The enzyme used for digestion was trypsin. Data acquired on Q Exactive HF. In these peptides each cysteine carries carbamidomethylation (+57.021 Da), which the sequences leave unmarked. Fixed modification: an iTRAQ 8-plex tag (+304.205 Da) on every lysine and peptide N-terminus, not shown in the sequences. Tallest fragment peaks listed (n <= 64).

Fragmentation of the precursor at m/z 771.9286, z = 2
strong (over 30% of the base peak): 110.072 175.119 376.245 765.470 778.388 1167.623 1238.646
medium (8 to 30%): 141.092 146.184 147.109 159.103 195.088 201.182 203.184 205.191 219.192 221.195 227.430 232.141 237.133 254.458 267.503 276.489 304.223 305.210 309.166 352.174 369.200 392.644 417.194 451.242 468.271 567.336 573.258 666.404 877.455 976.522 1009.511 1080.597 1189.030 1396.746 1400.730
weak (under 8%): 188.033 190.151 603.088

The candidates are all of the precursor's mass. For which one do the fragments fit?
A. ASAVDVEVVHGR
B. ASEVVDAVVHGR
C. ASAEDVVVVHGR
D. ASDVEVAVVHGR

ASAEDVVVVHGR, option C. Tally of matched b and y ions: 9 for A, 9 for B, 13 for C and 9 for D.

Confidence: 0.99
What each peak is:
y1 +R	175.119
y2 +G	232.141
y3 +H	369.200
y4 +V	468.271
y5 +V	567.336
y6 +V	666.404
y7 +V	765.470
y10 +AED	1080.597
y11 +S	1167.623
b1 +A	376.245
b5	778.388
b6 +V	877.455
b7 +V	976.522
y3-17	352.174
y4-17	451.242
int(HG)	195.088
int(VH)	237.133
immonium H	110.072
cleaved tag	305.210